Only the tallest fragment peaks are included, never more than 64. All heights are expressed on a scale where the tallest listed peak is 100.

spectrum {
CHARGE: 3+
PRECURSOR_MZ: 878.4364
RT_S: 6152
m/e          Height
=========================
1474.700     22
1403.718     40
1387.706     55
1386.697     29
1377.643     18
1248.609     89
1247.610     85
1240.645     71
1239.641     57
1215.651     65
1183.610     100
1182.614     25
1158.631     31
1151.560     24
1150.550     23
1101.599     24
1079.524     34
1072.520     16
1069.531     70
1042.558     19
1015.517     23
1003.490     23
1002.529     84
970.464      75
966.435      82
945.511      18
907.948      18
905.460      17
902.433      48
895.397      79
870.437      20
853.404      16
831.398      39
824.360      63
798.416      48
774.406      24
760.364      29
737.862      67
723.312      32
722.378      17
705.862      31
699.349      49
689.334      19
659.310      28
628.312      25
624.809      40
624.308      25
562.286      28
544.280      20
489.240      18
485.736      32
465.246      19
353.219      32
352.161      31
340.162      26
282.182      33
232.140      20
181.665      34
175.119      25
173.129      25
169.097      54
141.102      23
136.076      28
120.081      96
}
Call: VDHIYAVGDVIGFPALAATSM(+15.99)EQGR
Posterior probability: 99%
Competing matches: n/a
Precursor error: -3.1 ppm; Backbone bonds with an ion: 19 of 24; Protein match: Probable soluble pyridine nucleotide transhydrogenase (sthA, P9WHH5); Species: Mycobacterium tuberculosis
Ions assigned: 120.08: imm(F) | 136.08: imm(Y) | 141.10: PA-CO internal | 169.10: PA internal | 175.12: y1 | 232.14: y2 | 282.18: PAL internal | 352.16: b3 | 353.22: PALA internal | 465.25: b4 | 485.74: b9²⁺ | 489.24: y4 | 624.31: y12²⁺ | 628.31: b5 | 659.31: y6-CH4SO | 689.33: y13-NH3²⁺ | 699.35: b6 | 723.31: y6 | 760.36: y7-CH4SO | 798.42: b7 | 824.36: y7 | 831.40: y8-CH4SO | 895.40: y8 | 902.43: y9-CH4SO | 966.44: y9 | 970.46: b9 | 1015.52: y10-CH4SO | 1069.53: b10 | 1079.52: y10 | 1150.55: y11 | 1151.56: y11 isotope | 1182.61: b11 | 1183.61: y12-CH4SO | 1239.64: b12 | 1240.65: b12 isotope | 1247.61: y12 | 1248.61: y12 isotope | 1377.64: y13-NH3 | 1386.70: b13 | 1387.71: y14-CH4SO

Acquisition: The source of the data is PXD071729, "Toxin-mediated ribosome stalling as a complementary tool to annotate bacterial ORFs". Sample from Mycobacterium tuberculosis H37Rv. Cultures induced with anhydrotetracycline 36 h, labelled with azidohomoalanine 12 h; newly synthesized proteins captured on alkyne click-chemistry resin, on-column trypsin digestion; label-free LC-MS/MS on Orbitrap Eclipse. Enzyme used for proteolysis: trypsin. The mass spectrometer was Orbitrap Eclipse.